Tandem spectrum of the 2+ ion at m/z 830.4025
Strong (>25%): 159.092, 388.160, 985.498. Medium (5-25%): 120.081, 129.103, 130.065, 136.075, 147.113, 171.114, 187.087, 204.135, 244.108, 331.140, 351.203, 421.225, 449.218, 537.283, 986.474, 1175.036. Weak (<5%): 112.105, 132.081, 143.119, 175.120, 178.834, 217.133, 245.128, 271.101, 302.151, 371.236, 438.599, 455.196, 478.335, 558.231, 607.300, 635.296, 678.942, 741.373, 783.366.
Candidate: SGWGVSTPFGFWFGK - 99%
Mods: none
Chemical formula: C83H106N18O19
Explained intensity: 73%
Backbone bonds with an ion: 8 of 14
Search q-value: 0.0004
Residues whose order the peaks leave open: S1-W3, V5-T7, P8-F9, G10-F11
Fragment ions: 147.113 is y1, 204.135 is y2, 351.203 is y3, 537.283 is y4, 741.373 is y6, 985.498 is y8, 331.140 is b3, 388.160 is b4, 129.103 is y1-H2O, 217.133 is internal PF-CO, 244.108 is internal GW, 245.128 is internal PF, 302.151 is internal PFG, 449.218 is internal PFGF, 635.296 is internal PFGFW, 120.081 is immonium F, 159.092 is immonium W

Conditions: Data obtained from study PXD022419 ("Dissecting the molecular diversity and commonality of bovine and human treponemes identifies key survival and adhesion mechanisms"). Proteolytic enzyme: trypsin. Source instrument: Q Exactive.